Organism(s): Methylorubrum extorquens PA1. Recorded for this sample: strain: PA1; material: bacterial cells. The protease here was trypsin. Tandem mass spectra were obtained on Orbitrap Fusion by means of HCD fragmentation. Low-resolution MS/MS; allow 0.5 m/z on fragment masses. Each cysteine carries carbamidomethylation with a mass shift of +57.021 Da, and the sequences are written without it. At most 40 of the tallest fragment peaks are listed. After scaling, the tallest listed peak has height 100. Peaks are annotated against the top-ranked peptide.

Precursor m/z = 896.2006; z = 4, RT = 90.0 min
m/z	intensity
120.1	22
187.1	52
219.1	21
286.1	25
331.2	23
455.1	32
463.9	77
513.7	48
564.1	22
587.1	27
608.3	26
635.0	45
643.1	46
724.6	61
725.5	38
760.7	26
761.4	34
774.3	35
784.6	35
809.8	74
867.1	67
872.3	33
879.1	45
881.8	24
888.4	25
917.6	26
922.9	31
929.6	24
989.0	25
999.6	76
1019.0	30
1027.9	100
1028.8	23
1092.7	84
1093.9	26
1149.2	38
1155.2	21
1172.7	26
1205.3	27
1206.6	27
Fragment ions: y2 +RR 331.2; y15^2 809.8; y18^2 +YTD 999.6; y19^2 +G 1027.9; y20^2 +E 1092.7; y21^2 +I 1149.2; y25^3 929.6; b8^2 463.9; b9^2 +V 513.7; b10 +F 1172.7; b10^2 587.1; y19-H2O^2 1019.0; a2 187.1; F immonium 120.1
Proposed peptide: TIKDNPQEVFLIEGYTDAVGSDIDN[Deamidated]LSLSDRR, probability 0.35
Observed mass: 3580.773 Da